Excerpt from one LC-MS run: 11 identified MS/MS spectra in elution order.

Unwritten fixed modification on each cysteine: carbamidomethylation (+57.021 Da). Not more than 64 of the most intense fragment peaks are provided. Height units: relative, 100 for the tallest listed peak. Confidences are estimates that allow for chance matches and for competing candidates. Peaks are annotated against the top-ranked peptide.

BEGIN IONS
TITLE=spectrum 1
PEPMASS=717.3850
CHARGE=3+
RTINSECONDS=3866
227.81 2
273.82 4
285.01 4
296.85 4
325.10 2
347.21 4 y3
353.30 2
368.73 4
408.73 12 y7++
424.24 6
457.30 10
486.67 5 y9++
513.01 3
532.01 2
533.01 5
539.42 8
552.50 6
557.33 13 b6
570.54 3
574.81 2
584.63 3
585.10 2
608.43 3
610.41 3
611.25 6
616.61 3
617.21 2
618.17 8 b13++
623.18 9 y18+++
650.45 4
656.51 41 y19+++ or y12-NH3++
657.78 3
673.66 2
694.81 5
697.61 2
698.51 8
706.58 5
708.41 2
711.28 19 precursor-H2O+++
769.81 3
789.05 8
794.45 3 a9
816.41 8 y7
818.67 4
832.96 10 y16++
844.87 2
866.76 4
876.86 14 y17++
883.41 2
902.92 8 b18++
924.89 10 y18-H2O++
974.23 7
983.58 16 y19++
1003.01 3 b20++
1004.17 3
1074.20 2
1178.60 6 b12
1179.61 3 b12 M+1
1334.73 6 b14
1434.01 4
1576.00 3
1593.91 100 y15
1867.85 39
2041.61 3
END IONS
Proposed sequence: ALVDSAPAPVKEGVPKEDAEK, probability 99%

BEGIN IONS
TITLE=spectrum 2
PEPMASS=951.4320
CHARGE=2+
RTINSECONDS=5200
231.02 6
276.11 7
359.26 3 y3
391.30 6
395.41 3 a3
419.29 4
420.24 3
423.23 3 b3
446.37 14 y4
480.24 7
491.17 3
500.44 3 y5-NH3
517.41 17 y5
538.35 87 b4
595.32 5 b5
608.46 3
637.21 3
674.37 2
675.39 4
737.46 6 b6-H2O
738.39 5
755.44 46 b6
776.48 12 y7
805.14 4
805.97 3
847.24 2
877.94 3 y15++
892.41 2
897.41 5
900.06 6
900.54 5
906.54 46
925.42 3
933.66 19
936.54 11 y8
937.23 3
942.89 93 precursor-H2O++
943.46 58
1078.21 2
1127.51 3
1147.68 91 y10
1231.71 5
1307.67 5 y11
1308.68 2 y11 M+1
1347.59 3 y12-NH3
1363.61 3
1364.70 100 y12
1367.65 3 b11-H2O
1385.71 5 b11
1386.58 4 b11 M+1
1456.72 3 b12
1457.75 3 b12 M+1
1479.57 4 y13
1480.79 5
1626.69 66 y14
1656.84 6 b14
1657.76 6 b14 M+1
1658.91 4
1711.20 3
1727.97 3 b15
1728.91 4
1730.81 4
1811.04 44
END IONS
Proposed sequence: FKFDGCPNCCVASIAR, probability 99%

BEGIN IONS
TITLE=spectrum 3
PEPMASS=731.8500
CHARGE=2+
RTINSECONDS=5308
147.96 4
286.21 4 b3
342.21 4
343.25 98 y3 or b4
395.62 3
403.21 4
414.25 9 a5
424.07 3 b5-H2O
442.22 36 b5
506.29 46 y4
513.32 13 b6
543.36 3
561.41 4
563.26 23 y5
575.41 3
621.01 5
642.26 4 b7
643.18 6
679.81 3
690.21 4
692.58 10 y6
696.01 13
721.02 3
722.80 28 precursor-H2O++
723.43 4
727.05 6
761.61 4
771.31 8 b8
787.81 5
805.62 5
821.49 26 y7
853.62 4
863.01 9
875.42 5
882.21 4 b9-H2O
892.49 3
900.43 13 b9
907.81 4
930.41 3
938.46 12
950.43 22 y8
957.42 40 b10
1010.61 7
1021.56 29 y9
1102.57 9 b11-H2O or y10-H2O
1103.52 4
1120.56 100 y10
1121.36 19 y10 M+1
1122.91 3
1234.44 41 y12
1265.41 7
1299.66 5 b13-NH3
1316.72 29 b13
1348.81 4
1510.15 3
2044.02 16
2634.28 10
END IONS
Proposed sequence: DLGGVAEEEGYPVK, probability 99%

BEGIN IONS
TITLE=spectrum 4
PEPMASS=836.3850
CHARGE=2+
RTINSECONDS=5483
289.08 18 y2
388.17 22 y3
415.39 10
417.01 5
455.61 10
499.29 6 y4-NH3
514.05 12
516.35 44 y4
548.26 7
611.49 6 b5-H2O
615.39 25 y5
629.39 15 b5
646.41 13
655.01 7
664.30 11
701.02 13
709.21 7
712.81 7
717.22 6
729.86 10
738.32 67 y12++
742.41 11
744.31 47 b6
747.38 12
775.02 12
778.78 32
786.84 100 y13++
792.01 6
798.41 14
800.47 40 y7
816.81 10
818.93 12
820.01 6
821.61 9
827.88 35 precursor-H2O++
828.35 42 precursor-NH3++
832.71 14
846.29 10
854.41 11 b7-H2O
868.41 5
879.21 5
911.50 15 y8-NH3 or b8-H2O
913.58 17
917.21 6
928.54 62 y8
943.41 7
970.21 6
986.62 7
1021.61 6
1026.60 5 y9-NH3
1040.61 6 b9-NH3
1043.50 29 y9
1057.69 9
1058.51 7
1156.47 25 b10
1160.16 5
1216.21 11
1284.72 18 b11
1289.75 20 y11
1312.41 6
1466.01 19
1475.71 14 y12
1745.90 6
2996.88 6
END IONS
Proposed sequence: VPWMDDQGQVQVNR, probability 99%

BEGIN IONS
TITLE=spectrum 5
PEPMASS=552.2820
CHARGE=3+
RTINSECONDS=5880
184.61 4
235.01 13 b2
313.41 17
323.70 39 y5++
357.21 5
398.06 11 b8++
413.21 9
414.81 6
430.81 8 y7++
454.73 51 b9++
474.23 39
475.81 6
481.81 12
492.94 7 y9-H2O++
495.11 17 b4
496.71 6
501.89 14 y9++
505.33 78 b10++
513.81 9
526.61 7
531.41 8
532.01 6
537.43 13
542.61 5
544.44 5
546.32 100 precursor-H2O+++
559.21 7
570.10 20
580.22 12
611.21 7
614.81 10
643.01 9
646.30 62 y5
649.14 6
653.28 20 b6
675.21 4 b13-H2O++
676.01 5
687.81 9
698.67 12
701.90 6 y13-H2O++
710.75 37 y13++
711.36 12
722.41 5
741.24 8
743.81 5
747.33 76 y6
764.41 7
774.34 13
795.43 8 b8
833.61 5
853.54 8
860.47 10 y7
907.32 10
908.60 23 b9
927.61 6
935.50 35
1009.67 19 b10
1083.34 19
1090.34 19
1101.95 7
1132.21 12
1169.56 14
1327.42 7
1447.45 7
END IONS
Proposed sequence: YAPYGTAAITPTCLR, probability 90%

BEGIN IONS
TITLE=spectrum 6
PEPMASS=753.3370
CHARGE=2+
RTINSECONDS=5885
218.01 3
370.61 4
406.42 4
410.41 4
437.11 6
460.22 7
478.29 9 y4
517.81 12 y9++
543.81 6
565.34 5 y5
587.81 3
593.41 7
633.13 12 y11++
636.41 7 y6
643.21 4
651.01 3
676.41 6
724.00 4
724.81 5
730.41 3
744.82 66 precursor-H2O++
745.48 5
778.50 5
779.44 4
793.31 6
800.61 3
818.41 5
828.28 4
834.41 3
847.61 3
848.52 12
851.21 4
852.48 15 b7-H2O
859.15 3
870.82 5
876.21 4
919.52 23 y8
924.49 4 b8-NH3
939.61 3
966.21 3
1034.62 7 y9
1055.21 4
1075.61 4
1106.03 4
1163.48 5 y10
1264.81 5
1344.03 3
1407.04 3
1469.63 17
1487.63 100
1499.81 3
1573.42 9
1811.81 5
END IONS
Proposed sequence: QLTEDPWASAMEK, probability 99%

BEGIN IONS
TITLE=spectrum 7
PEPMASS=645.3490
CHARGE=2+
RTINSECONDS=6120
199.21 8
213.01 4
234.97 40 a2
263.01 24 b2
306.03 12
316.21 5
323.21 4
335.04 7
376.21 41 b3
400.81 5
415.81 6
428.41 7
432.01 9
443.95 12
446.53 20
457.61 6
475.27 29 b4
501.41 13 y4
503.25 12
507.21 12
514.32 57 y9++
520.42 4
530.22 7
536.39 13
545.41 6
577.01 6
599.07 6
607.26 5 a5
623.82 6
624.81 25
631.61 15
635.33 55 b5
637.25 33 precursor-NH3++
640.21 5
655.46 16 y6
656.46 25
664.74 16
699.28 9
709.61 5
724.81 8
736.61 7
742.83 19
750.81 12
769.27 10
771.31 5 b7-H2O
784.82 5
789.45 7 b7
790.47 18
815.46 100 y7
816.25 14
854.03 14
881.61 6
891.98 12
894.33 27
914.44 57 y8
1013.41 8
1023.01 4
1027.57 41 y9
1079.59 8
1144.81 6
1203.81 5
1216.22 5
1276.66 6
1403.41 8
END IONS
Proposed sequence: YVIVCPGPWAK, probability 99%

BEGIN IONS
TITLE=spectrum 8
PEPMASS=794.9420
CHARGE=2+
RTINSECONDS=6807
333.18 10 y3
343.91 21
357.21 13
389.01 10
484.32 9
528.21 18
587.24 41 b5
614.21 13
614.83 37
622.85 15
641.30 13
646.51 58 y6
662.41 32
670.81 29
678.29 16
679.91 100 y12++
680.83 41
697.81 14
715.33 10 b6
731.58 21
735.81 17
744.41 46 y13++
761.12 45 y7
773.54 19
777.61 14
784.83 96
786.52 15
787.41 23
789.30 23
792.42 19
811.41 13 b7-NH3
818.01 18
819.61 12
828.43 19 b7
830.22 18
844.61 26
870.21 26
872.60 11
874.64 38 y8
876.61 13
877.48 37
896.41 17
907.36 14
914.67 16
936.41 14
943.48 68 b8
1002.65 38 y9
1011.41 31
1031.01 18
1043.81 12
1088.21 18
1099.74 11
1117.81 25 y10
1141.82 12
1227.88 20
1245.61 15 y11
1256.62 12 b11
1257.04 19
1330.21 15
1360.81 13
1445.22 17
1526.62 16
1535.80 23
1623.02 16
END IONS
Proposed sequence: TEIQDKIDSLLGEK, probability 99%

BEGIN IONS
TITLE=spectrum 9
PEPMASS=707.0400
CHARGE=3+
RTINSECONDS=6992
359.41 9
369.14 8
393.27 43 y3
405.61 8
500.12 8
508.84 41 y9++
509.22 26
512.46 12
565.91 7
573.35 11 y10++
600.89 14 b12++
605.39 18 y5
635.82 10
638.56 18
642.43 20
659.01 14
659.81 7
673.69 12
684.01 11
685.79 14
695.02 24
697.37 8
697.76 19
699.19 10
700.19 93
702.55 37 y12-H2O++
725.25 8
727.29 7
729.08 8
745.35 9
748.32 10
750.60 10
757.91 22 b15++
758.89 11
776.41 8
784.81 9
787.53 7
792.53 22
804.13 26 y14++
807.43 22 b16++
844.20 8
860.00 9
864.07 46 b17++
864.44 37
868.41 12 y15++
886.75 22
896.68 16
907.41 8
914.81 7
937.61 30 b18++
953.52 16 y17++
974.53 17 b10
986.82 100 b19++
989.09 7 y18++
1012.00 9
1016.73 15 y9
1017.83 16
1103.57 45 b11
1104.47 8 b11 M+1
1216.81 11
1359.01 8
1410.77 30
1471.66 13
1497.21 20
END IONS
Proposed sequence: AAALGEGKFEEPSQVVIFVK, probability 99%

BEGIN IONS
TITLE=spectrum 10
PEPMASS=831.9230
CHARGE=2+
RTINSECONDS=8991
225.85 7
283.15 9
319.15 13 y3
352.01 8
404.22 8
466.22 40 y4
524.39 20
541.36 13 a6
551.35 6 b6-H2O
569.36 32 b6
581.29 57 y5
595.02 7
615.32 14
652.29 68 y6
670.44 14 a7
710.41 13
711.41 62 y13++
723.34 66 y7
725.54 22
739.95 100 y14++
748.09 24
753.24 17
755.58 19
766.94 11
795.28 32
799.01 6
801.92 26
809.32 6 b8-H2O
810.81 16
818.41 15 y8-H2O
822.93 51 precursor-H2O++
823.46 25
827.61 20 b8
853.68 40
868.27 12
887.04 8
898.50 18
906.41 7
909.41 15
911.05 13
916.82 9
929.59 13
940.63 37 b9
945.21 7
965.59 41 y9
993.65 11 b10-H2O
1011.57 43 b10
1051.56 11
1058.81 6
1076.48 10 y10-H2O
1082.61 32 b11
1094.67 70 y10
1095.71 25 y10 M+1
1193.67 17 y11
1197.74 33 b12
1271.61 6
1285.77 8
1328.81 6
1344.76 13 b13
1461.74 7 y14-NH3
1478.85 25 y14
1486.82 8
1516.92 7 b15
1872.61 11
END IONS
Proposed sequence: AIGPMVEELAADFGDK, probability 99%

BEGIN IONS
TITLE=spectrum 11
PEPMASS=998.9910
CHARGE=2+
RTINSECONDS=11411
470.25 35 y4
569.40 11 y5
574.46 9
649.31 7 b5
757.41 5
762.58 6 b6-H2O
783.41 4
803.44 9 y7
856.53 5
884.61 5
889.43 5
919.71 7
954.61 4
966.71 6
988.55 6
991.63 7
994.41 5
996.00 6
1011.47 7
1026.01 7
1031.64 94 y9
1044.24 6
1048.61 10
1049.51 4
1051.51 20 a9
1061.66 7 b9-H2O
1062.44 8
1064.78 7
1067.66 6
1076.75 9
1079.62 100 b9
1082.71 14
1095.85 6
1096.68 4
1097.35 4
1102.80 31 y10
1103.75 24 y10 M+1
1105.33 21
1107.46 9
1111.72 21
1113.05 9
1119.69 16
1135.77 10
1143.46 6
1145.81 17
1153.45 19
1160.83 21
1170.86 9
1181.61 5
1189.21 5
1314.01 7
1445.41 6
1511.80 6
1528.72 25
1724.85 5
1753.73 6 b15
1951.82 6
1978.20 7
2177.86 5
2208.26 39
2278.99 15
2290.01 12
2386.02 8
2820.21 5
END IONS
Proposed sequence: CVFELMDAIDSFVPEPK, probability 99%

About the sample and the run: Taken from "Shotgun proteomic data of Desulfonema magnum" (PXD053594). The sample was prepared from Desulfonema magnum str. Montpellier. The sample: material: cells; medium: benzoate; extract: whole-cell lysate, in-solution tryptic digest (shotgun). The proteins were cleaved with trypsin. Spectra from Bruker Daltonics amaZon series. Fragment masses are of low resolution, good to about 0.5 m/z.